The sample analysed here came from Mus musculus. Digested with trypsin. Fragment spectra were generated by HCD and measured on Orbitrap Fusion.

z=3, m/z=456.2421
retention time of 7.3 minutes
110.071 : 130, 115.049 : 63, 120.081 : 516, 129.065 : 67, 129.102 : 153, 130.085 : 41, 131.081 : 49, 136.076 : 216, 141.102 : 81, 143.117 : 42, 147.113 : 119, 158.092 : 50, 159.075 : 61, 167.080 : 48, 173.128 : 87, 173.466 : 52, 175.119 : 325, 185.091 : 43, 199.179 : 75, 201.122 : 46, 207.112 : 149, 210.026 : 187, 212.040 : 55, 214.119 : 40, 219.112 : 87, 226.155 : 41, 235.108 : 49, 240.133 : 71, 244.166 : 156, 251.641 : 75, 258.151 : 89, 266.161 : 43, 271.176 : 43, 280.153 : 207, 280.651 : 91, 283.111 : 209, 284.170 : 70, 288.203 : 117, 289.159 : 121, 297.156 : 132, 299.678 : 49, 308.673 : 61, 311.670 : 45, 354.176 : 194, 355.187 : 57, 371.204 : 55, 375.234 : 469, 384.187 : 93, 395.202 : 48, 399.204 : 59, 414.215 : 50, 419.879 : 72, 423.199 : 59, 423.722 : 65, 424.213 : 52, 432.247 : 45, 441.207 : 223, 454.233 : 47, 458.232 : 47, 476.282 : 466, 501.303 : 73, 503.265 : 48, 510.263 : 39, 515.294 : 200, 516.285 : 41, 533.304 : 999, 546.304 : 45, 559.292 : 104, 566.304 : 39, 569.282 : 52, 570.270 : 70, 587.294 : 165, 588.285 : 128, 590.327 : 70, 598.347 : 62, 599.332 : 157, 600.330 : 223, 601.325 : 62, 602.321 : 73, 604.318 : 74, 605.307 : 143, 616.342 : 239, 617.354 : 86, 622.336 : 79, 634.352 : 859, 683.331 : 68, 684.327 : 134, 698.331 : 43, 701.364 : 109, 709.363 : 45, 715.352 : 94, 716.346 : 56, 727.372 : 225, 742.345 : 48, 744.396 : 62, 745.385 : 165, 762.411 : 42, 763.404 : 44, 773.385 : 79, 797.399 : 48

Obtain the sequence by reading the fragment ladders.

With m/z 456.2421 and charge 3+, the precursor has a neutral mass of 1365.704 Da.

y series from the C-terminal end, starting value H2O + H+ (19.018):
y1 175.119: +156.101 = R
y2 288.203: +113.084 = L/I
y3 375.234: +87.031 = S
y4 476.282: +101.048 = T
y5 533.304: +57.022 = G
y6 634.352: +101.048 = T
y7 762.411: +128.059 = Q
From the last y ion up to MH+: 604.30 = a gap of unknown composition

Starting from a proton (1.007), the b series reads from the N-terminus:
b ion 371.204: +370.197 = a gap of unknown composition
b ion 458.232: +87.028 = S
b ion 605.307: +147.075 = F

Together the steps give <gap 370.197>SFQTGTSLR, with each open stretch written as its mass. I and L are not distinguished.

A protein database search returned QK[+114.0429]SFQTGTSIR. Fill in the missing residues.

370.197: QK[+114.0429], 370.196 by calculation
The peptide's calculated mass is 1365.700 Da.

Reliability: 99%
Identified fragments: 120.081 imm(F) | 131.081 TG-CO internal | 158.092 y1-NH3 | 159.075 TG internal | 173.128 SI-CO internal | 175.119 y1 | 201.122 SI internal | 207.112 SF-CO internal | 235.108 SF internal | 258.151 y5-H2O^2 | 271.176 y2-NH3 | 288.203 y2 | 308.673 y6-H2O^2 | 354.176 b2-NH3 | 371.204 b2 | 375.234 y3 | 441.207 b3-NH3 | 458.232 b3 | 476.282 y4 | 515.294 y5-H2O | 533.304 y5 | 587.294 b4-H2O | 605.307 b4 | 616.342 y6-H2O | 634.352 y6 | 715.352 b5-H2O | 744.396 y7-H2O | 745.385 y7-NH3 | 762.411 y7